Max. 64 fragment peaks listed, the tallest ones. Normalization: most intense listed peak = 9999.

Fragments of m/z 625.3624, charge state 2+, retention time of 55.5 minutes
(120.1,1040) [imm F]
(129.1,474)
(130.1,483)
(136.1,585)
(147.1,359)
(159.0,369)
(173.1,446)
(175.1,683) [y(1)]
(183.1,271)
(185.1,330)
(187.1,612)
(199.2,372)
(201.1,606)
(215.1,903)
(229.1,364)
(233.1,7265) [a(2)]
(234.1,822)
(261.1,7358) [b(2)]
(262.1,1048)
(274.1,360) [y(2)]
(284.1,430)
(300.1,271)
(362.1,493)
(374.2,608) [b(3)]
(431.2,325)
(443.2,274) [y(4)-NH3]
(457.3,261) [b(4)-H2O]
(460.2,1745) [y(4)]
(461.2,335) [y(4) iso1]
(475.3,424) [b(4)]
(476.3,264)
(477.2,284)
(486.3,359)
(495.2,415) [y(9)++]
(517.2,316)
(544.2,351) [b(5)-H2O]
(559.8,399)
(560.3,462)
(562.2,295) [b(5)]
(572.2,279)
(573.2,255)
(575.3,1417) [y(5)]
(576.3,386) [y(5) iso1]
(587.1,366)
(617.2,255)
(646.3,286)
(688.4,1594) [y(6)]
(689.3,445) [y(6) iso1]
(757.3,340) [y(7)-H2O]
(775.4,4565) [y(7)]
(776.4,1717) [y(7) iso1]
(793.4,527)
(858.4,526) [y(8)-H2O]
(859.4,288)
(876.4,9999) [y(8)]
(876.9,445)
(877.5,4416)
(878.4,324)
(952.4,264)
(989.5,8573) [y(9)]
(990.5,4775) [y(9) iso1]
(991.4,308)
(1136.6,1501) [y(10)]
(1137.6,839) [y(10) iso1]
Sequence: IFITSIDSVVR
P(correct): 0.99
Precursor mass error: +2.0 ppm
Intensity explained: 75%
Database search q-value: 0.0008
Order taken from the database: S8-V9

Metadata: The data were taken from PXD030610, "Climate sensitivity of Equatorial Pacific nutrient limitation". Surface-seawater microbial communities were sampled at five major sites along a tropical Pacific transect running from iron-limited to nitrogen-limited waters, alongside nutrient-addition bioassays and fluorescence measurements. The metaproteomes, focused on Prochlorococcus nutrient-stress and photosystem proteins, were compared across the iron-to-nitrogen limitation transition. The sample: organism: marine plankton community; material: filtered near-surface seawater particles. The protein sample was treated with trypsin for digestion. For these measurements the instrument was Orbitrap Fusion. MS2 resolution: low (0.5 m/z tolerance).